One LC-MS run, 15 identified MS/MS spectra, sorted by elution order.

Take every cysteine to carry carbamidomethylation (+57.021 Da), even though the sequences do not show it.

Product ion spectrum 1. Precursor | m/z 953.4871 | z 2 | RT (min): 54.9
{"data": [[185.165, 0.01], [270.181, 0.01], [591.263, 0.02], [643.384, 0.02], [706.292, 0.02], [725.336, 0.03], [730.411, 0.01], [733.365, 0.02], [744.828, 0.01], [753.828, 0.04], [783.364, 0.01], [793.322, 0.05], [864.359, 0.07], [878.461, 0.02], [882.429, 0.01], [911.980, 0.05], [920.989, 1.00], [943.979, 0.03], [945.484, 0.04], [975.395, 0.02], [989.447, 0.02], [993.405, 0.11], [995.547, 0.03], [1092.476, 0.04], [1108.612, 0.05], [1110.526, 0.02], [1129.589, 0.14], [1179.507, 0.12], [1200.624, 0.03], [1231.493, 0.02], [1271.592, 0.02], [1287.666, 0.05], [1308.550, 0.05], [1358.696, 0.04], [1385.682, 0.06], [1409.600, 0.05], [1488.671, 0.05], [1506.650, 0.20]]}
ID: QSSLMASAPSSQSPQAVTK isolated at M+1 [probable]
Formula: C78H133N23O30S; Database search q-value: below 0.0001; Residues the ladder does not order: Q1-M5, P9-Q12, P14-K19
Assignments:
1129.59: y11+
1287.67: y13+
1358.70: y14+
1200.62: y12+
943.98: precursor-H2O++
643.38: y6+
730.41: y7+

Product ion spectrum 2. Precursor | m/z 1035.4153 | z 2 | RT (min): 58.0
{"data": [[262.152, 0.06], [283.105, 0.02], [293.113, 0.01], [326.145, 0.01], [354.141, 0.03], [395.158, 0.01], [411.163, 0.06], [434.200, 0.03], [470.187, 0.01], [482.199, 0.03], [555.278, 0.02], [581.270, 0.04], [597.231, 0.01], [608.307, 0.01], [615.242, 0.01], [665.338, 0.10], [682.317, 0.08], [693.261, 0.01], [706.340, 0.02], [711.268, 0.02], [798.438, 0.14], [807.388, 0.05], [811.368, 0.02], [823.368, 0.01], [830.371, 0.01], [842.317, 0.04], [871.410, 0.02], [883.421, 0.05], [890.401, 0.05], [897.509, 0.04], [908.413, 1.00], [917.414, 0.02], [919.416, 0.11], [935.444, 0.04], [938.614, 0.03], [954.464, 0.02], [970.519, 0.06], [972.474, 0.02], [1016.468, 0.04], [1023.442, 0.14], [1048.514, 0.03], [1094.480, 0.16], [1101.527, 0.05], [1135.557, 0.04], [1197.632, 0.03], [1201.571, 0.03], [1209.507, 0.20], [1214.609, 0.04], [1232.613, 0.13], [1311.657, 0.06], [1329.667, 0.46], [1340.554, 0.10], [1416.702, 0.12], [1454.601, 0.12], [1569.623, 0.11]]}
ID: EGGGAGADNMDADPETFGDSR isolated at M+1 [confident]
Formula: C81H121N25O37S; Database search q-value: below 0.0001; Residues the ladder does not order: E1-A7, G18-D19, S20-R21
Assignments:
908.41: y8+
1209.51: y11+
1094.48: y10+
1023.44: y9+
1454.60: y13+
1569.62: y14+
1340.55: y12+
682.32: y6+
411.16: b6-H2O+
262.15: y2+
890.40: y8-H2O+
581.27: y5+
842.32: b10-H2O+
434.20: y4+
354.14: b5-H2O+
482.20: b7-H2O+
811.37: y7+
711.27: b9-H2O+
283.11: b4-H2O+
597.23: b8-H2O+
615.24: b8+

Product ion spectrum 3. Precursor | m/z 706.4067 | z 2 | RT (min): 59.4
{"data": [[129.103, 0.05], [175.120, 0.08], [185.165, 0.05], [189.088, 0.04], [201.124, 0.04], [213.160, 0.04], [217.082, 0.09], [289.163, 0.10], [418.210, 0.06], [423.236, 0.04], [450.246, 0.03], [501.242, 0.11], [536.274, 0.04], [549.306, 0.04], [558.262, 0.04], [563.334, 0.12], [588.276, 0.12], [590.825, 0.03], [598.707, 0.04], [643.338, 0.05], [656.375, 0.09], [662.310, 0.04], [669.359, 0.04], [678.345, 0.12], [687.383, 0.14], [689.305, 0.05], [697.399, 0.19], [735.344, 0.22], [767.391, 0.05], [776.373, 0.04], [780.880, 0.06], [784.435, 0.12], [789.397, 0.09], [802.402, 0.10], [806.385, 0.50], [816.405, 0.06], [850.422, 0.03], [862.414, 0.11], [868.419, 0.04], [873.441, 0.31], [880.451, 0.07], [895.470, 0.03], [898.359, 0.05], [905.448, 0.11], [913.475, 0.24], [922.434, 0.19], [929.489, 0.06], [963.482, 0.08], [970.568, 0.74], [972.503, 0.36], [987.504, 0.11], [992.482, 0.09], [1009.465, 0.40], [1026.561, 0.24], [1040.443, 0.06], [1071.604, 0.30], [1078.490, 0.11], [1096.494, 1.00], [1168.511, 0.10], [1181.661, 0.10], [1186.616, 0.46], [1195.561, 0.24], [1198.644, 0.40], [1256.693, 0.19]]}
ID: VLTALEQHTSIAK isolated at M+1 [confident]
Formula: C62H107N17O20; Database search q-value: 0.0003; Residues the ladder does not order: V1-L2, H8-K13
Assignments:
1198.64: y11+
1026.56: y9+
913.48: y8+
784.44: y7+
656.38: y6+
129.10: y1-H2O+
185.17: a2+
213.16: b2+
549.31: y10++
201.12: y2-NH3+
895.47: y8-H2O+
590.83: y11-H2O++

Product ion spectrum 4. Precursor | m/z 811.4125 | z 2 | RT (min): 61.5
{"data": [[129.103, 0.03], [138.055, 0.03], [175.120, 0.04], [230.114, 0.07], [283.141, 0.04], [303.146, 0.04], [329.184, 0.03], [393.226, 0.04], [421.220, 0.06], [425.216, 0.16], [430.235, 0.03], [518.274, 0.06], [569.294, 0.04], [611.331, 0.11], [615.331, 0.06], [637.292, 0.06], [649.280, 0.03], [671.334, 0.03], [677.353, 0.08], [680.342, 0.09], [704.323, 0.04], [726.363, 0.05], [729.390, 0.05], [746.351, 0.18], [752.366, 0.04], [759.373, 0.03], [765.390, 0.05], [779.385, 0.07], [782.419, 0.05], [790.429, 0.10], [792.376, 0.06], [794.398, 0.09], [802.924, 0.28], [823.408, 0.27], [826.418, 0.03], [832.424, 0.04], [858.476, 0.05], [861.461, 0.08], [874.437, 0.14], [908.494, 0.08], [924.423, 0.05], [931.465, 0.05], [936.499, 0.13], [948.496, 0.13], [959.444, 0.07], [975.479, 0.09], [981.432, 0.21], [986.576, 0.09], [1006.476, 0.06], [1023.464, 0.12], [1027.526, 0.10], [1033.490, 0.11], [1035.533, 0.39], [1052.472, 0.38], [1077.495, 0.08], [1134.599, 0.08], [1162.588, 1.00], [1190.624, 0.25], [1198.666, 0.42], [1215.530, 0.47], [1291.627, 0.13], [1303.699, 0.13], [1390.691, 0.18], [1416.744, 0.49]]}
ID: TQVEPELPDAVHER isolated at M+2 [confident]
Formula: C69H110N20O25; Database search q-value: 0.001; Residues the ladder does not order: T1-Q2, P5-E6, A10-E13
Assignments:
1162.59: y10+
823.41: y7+
1390.69: y12+
936.50: y8+
1291.63: y11+
611.33: y5+
230.11: b2+
779.39: b7-H2O+
726.36: y6+
175.12: y1+
329.18: b3+

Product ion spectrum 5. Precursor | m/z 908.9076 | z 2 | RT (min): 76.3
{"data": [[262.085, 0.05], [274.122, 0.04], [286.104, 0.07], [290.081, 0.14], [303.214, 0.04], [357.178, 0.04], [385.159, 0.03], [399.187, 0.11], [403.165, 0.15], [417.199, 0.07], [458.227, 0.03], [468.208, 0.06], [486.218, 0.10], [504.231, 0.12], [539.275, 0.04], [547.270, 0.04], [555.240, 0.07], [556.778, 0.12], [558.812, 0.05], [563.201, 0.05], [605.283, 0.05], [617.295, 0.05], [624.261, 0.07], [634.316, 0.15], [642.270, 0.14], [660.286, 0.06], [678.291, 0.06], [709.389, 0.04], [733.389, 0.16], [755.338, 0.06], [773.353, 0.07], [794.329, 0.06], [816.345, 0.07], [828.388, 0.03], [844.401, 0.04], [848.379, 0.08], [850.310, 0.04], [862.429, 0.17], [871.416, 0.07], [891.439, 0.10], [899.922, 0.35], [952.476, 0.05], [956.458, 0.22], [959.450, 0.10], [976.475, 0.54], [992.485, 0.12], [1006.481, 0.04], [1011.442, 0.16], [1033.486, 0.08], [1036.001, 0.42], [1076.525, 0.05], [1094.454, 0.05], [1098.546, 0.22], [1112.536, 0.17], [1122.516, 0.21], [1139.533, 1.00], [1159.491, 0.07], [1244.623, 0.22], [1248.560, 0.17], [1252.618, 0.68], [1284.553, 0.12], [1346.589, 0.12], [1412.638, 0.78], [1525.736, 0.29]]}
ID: CELCLYNEVSEDRK isolated at M+2 [confident]
Formula: C74H119N21O28S2; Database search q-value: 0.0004; Residues the ladder does not order: C1-E2, S10-D12, R13-K14
Assignments:
1139.53: y9+
1412.64: y11+
1252.62: y10+
976.48: y8+
1525.74: y12+
1122.52: y9-NH3+
862.43: y7+
733.39: y6+
403.17: b3+
634.32: y5+
290.08: b2+
959.45: y8-NH3+
563.20: b4+
617.30: y5-NH3+
262.09: a2+
303.21: y2+
274.12: LC internal
385.16: b3-H2O+

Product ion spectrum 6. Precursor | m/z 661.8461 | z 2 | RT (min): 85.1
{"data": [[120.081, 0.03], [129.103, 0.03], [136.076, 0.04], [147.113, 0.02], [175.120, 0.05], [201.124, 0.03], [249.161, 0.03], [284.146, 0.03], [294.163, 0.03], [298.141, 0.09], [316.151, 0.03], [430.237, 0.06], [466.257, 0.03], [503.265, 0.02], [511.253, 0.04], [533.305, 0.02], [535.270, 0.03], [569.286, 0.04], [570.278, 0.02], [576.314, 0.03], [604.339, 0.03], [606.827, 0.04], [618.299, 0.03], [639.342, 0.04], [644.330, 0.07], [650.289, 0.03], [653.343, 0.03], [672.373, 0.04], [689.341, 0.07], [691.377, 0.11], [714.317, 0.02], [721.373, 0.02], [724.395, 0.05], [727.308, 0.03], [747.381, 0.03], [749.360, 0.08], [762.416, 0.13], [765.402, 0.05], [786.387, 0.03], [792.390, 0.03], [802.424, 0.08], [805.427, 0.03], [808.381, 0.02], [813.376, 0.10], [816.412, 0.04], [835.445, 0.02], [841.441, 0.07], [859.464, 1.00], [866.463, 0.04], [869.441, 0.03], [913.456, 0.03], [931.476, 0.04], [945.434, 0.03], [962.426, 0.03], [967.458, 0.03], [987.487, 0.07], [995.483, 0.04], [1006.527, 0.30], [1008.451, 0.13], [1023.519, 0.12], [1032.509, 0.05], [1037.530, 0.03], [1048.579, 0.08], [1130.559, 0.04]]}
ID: DTVFPASASALSR isolated at M+1 [confident]
Formula: C57H92N16O20; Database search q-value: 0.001; Residues the ladder does not order: D1-V3, S9-S12
Assignments:
859.46: y9+
1006.53: y10+
762.42: y8+
691.38: y7+
298.14: b3-H2O+
841.44: y9-H2O+
430.24: y9++
175.12: y1+
201.12: TV internal
604.34: y6+
294.16: y6-NH3++
120.08: imm F
316.15: b3+
533.31: y5+

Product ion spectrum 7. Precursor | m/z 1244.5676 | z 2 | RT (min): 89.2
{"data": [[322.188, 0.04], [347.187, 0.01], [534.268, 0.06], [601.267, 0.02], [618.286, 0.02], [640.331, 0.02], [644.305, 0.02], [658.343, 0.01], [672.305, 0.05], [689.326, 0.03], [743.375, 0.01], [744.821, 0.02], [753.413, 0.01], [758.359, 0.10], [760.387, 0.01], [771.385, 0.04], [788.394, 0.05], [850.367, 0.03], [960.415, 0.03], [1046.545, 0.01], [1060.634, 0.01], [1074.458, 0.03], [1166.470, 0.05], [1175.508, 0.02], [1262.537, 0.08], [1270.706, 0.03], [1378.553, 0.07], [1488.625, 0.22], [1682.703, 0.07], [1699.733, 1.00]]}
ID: AVGFAENVPNPESTNSDSHPDFR isolated at M+1 [probable]
Formula: C106H155N31O39; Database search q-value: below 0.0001; Residues the ladder does not order: A1-N7, P9-N10, P11-E12, S16-D17, S18-H19, P20-D21, F22-R23
Assignments:
1699.73: y15+
1488.63: y13+
758.36: y6+
1262.54: y11+
1682.70: y15-NH3+
534.27: y4+
672.31: b7-NH3+
788.39: b8+
322.19: y2+
689.33: b7+
850.37: y15++
960.42: y8+
1074.46: y9+
1175.51: y10+
744.82: y13++

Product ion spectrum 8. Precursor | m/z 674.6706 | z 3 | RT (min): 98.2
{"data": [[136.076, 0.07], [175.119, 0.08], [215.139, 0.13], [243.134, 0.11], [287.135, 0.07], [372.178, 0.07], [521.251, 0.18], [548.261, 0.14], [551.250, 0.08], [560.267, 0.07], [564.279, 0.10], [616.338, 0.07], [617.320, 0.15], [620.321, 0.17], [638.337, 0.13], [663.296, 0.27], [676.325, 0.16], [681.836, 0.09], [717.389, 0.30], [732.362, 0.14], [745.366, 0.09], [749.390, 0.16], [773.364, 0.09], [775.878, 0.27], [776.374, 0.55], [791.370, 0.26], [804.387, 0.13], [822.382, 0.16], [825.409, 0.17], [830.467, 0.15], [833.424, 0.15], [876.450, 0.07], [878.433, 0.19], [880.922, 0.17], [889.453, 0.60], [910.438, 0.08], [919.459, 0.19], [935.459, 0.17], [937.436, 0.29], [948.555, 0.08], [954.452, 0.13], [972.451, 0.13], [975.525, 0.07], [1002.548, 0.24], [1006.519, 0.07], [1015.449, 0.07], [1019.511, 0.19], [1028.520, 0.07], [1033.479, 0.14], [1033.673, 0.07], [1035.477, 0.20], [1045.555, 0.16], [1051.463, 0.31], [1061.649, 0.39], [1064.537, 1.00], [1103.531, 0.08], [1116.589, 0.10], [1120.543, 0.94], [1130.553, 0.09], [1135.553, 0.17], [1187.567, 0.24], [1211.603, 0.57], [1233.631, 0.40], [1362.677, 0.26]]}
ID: LEEVSTELSNKENELMR isolated at M+1 [confident]
Formula: C83H141N23O33S; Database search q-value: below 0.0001; Residues the ladder does not order: S9-N10, E12-M16
Assignments:
1120.54: y9+
776.37: y13++ 13C
1233.63: y10+
775.88: y13++
1362.68: y11+
791.37: y6+
919.46: y7+
825.41: y14++
880.92: y15-H2O++
617.32: y10++
732.36: y12++
954.45: y16++
215.14: a2+
243.13: b2+
681.84: y11++
773.36: y6-H2O+
175.12: y1+
1103.53: y9-NH3+
372.18: b3+

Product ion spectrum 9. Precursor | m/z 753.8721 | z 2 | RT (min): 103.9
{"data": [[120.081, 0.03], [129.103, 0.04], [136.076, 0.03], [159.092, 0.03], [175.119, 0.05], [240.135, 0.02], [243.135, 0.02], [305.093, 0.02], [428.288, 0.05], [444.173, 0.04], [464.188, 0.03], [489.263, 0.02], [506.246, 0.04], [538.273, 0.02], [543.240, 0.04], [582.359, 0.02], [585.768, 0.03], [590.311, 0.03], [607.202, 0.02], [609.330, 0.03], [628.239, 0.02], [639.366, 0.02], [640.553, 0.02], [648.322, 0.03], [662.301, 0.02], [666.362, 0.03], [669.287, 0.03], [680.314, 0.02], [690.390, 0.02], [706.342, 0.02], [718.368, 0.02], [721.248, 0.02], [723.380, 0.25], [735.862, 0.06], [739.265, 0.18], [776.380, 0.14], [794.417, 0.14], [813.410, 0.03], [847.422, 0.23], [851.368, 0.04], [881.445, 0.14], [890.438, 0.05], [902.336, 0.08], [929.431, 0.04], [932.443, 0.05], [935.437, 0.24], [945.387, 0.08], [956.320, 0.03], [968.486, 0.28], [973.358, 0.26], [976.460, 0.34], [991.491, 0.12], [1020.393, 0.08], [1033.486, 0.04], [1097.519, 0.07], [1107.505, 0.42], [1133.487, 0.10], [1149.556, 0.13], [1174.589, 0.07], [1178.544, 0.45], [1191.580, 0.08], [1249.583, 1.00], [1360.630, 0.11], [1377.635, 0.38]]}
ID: KQAAMEAWTQWR isolated at M+1 [confident]
Formula: C67H100N20O18S; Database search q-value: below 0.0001; Residues the ladder does not order: Q10-W11
Assignments:
1249.58: y10+
1178.54: y9+
1107.51: y8+
1377.64: y11+
976.46: y7+
847.42: y6+
776.38: y5+
1360.63: y11-NH3+
175.12: y1+
159.09: imm W
590.31: y4+
680.31: y11-H2O++
489.26: y3+
240.14: b2-NH3+

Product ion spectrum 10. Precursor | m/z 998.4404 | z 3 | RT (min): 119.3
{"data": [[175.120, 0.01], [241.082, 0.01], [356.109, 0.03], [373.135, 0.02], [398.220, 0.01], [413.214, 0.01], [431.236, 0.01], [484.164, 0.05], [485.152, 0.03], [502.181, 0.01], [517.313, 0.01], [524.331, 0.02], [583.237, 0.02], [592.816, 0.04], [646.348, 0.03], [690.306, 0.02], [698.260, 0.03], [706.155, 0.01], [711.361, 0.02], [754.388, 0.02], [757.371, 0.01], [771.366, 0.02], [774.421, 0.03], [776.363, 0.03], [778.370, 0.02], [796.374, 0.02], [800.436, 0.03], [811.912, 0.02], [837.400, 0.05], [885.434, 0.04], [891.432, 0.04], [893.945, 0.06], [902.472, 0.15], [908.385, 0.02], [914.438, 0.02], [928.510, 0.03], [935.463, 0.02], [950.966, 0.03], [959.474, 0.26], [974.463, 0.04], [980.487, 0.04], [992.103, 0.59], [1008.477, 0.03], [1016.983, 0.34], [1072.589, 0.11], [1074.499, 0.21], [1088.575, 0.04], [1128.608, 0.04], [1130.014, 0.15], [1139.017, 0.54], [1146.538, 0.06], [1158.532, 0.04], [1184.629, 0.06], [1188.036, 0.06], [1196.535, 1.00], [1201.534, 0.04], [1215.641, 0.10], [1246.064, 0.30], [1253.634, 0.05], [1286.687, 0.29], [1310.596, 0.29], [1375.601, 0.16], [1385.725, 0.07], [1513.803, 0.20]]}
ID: QDEEVDEDDMLRLEEEDQQEQTLR isolated at M+1 [confident]
Formula: C119H190N34O54S; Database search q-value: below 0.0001; Residues the ladder does not order: Q1-E3, R12-E15, E16-D17, Q21-L23
Assignments:
1196.54: y19++
992.10: precursor-H2O+++
1139.02: y18++
1016.98: y16++
1246.06: y20++
1310.60: y21++
959.47: y15++
1074.50: y17++
1130.01: y18-H2O++
902.47: y7+
893.95: y14++
1146.54: y9+
1188.04: y19-NH3++
837.40: y13++
484.16: b4-H2O+
885.43: y7-NH3+
698.26: b6-H2O+
1008.48: y16-NH3++
485.15: b4-NH3+
774.42: y6+
950.97: y15-NH3++
646.35: y5+
356.11: b3-NH3+
583.24: b5-H2O+
373.14: b3+
757.37: y6-NH3+
175.12: y1+
517.31: y4+
502.18: b4+

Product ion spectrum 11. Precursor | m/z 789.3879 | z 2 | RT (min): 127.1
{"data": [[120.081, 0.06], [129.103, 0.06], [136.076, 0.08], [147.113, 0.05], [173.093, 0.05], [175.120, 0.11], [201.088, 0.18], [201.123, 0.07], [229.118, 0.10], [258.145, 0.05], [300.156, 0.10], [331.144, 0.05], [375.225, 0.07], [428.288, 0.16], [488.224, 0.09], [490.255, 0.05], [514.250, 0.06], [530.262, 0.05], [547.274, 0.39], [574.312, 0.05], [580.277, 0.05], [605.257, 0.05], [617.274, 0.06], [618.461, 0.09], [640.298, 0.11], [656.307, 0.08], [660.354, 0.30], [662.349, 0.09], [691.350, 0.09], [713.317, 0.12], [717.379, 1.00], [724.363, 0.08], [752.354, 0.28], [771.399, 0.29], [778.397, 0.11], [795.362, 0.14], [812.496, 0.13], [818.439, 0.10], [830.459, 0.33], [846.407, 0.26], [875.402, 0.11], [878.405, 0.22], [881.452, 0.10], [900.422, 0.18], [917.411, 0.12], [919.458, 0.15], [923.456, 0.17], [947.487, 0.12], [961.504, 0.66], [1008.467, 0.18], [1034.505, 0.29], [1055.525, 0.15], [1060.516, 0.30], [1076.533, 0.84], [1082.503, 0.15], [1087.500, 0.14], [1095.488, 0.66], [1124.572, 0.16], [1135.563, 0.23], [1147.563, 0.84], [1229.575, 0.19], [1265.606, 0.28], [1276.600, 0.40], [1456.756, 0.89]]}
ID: AEVEADMLGIGDVEK isolated at M+2 [confident]
Formula: C66H110N16O26S; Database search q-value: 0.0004; Residues the ladder does not order: A1-E2, V13-E14
Assignments:
717.38: y7+
1147.56: y11+
1076.53: y10+
961.50: y9+
1276.60: y12+
547.27: y5+
830.46: y8+
660.35: y6+
201.09: b2+
300.16: b3+
229.12: EV internal
375.23: y3+
201.12: EV-CO internal
129.10: y1-H2O+
147.11: y1+
173.09: a2+
490.26: y4+
258.15: y2-H2O+
530.26: y10-NH3++

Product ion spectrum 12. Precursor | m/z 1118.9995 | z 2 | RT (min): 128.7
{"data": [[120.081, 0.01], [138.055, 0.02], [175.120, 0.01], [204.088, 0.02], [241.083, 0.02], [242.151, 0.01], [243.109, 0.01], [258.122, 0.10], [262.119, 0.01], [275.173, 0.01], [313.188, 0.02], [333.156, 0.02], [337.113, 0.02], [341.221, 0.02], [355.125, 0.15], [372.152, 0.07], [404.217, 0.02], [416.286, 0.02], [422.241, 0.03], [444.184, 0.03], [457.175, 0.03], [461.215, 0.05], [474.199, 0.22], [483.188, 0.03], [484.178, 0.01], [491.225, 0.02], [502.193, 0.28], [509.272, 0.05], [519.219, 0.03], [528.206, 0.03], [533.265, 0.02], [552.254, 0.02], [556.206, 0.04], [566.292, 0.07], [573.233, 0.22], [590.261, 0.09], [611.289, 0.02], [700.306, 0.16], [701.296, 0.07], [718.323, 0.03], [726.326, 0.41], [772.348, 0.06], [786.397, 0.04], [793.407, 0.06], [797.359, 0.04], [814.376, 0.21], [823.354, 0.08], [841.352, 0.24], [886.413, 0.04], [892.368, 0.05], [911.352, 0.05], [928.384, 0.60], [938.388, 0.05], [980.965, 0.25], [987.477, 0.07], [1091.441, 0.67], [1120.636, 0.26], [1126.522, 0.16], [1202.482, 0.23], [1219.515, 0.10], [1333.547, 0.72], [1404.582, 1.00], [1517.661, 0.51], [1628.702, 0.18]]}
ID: QENFAQLANQYSDCGSFQK isolated at M+2 [confident]
Formula: C95H139N27O34S; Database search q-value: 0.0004; Residues the ladder does not order: Q1-N3, Q18-K19
Assignments:
1404.58: y12+
1333.55: y11+
1091.44: y9+
928.38: y8+
1517.66: y13+
726.33: y6+
502.19: b4-NH3+
841.35: y7+
1202.48: y10-NH3+
573.23: b5-NH3+
814.38: b7-NH3+
1628.70: y14-NH3+
1126.52: b10-H2O+
700.31: b6-H2O+
355.13: b3-NH3+
1219.52: y10+
590.26: b5+
823.35: y14++
701.30: b6-NH3+
372.15: b3+
566.29: y5+
509.27: y4+
911.35: y8-NH3+
461.22: NFAQ internal
519.22: b4+
422.24: y3+
718.32: b6+
491.23: a4+
333.16: NFA internal
313.19: AQL internal
241.08: b2-NH3+
275.17: y2+
243.11: NQ internal
120.08: imm F
262.12: NF internal
242.15: QL internal

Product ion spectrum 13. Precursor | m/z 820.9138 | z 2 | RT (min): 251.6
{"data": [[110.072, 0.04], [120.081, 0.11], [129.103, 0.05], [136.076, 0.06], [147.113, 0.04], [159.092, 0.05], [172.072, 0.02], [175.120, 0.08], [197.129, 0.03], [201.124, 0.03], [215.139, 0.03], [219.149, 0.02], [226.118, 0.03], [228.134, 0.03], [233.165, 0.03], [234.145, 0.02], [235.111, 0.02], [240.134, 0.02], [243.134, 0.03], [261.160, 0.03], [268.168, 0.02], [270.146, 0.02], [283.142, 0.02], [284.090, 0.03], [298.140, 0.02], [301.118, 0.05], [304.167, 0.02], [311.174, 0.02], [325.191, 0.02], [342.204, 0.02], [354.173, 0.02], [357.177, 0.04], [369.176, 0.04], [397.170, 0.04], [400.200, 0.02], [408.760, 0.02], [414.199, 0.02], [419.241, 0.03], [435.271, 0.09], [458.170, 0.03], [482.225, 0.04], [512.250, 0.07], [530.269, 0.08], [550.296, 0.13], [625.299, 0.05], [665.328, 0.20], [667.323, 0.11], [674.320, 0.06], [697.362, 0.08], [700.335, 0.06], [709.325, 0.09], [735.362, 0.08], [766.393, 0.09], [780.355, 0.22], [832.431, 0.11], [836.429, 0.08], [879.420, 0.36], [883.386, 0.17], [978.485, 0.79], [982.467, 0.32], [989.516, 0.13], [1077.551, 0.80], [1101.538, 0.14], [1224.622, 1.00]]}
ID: GNELFVVVDDDFIR isolated at M+3 [confident]
Formula: C74H112N18O24; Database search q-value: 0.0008; Residues the ladder does not order: G1-N2, F12-I13
Assignments:
1224.62: y10+
1077.55: y9+
978.49: y8+
879.42: y7+
780.36: y6+
665.33: y5+
550.30: y4+
120.08: imm F
435.27: y3+
175.12: y1+
530.27: y9-H2O++
301.12: b3+
397.17: b4-NH3+
357.18: NEL internal
215.14: EL-CO internal
243.13: EL internal
284.09: b3-NH3+
261.16: LF internal
233.17: LF-CO internal
414.20: b4+
172.07: b2+

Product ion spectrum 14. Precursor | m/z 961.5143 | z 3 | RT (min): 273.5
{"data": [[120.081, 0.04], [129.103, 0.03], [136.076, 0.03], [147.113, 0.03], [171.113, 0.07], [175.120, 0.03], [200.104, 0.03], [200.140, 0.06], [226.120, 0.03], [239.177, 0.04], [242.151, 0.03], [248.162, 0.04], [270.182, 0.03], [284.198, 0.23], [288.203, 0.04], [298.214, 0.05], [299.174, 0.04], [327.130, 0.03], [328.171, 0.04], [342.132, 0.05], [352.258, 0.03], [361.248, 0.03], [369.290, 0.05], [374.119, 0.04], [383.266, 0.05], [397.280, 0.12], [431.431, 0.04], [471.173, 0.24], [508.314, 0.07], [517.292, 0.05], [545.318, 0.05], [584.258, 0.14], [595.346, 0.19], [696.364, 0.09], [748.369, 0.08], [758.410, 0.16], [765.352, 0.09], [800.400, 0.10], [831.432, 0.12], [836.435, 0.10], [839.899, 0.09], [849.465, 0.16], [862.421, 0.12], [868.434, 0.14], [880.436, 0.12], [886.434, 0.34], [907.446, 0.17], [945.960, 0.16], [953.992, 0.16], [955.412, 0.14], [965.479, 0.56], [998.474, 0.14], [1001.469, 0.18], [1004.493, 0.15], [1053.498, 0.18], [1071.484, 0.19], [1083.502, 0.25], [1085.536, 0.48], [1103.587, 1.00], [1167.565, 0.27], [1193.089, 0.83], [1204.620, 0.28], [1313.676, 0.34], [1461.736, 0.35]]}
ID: VALLVAQQTMLNHEQTPTFYSFLTK isolated at M+2 [confident]
Formula: C132H206N32O38S; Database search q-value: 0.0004; Residues the ladder does not order: V1-A2, A6-H13, E14-Q15, P17-F19
Assignments:
1103.59: y9+
1193.09: y20++
1461.74: y12+
1204.62: y10+
284.20: b3+
595.35: y5+
758.41: y6+
397.28: b4+
171.11: b2+
508.31: y4+
298.21: ALL internal
369.29: a4+
120.08: imm F
299.17: VAQ internal
248.16: y2+
136.08: imm Y
129.10: y1-H2O+
147.11: y1+
361.25: y3+

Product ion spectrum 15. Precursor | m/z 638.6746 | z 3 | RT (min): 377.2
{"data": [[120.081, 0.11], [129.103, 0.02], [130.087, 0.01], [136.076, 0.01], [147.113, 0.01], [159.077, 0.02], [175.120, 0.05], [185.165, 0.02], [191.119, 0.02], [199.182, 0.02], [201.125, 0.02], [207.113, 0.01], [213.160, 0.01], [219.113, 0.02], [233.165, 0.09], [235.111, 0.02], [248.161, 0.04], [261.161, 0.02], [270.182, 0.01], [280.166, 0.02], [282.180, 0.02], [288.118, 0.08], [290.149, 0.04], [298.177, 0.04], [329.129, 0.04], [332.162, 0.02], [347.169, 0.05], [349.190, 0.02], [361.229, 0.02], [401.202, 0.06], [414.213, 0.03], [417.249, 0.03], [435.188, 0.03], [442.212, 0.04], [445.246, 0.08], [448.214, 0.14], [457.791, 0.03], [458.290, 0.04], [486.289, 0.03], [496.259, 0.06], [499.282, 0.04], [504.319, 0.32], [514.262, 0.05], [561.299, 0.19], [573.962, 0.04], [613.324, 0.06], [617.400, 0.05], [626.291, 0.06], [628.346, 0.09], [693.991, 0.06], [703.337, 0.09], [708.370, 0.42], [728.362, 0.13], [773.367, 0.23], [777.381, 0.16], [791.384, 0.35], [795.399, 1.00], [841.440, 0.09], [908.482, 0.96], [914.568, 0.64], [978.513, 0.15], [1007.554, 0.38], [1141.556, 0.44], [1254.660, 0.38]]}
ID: VCSLPSFLVLSFLTGDR isolated at M+3 [confident]
Formula: C87H139N21O25S; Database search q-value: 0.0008; Residues the ladder does not order: V1-F7
Assignments:
795.40: y7+
908.48: y8+
708.37: y6+
1007.55: y9+
791.38: b7+
773.37: b7-H2O+
561.30: y5+
777.38: y7-H2O+
448.21: y4+
120.08: imm F
233.17: FL-CO internal
445.25: LPSF internal
626.29: b6-H2O+
175.12: y1+
347.17: y3+
329.13: b3-H2O+
290.15: y2+
298.18: SLP internal
442.21: b4-H2O+
332.16: PSF internal
235.11: SF internal
159.08: TG internal
261.16: FL internal
201.13: SL internal
280.17: SLP-H2O internal
185.17: LV-CO internal
207.11: SF-CO internal
213.16: LV internal

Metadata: Organisms in this study: Homo sapiens and Toxoplasma gondii RH. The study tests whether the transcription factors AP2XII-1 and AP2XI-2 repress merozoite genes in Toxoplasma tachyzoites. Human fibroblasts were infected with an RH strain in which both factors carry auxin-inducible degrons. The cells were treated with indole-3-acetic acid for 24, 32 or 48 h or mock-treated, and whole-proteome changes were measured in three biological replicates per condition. Sample details: strain: RH AP2XII-1 mAID / AP2XI-2 mAID; material: infected human foreskin fibroblast cells; genotype: AP2XII-1 and AP2XI-2 conditional double knockdown (auxin-inducible degron); treatment: indole-3-acetic acid (AP2 depletion); time: 48 h; medium: DMEM with 10% fetal bovine serum. The digestion used trypsin. Instrument = Q Exactive HF.